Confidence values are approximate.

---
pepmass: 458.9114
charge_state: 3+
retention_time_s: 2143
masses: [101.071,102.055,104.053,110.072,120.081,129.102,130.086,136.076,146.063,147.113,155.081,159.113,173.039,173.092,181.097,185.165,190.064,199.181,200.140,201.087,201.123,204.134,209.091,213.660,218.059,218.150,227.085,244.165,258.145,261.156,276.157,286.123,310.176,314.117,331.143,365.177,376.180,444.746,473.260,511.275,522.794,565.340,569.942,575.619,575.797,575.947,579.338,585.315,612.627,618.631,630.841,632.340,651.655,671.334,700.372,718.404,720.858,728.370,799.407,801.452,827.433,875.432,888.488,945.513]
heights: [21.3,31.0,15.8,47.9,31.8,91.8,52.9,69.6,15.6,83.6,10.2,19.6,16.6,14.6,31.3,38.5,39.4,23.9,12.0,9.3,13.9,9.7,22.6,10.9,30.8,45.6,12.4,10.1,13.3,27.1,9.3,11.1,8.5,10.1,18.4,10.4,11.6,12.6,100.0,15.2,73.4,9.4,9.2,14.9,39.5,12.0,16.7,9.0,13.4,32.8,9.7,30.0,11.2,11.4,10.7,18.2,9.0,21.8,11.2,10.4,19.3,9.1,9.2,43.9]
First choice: NCLVGSGQRIEAK, 99%
PTMs: none; Monoisotopic mass: 1373.7085 Da; Mass error: +2.8 ppm; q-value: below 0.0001; Protein: Translation initiation factor eIF2B subunit gamma (Eif2b3, B1AUN2); Species: Mus musculus; Precursor neutral mass: 1373.712 Da; Residues the ladder does not order: G7-E11
Fragment annotation:
101.07,imm(Q)
102.06,imm(E)
129.10,y1-H2O
130.09,y1-NH3
147.11,y1
190.06,a2
200.14,y2-H2O
201.12,y2-NH3
218.06,b2
218.15,y2
314.12,b3-NH3
331.14,b3
444.75,y8^2
473.26,y9^2
522.79,y10^2
579.34,y11^2
630.84,y12^2
801.45,y7
888.49,y8
945.51,y9

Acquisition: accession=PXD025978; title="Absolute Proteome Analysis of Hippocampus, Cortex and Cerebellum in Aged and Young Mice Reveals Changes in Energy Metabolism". Sample origin: Mus musculus. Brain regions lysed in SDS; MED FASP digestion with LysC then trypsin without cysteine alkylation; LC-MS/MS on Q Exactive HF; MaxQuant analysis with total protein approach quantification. Sample conditions: strain: C57BL/10J; extract: SDS lysate, MED FASP LysC and trypsin digest. The digestion used trypsin. MS/MS on Q Exactive HF, fragmentation by HCD.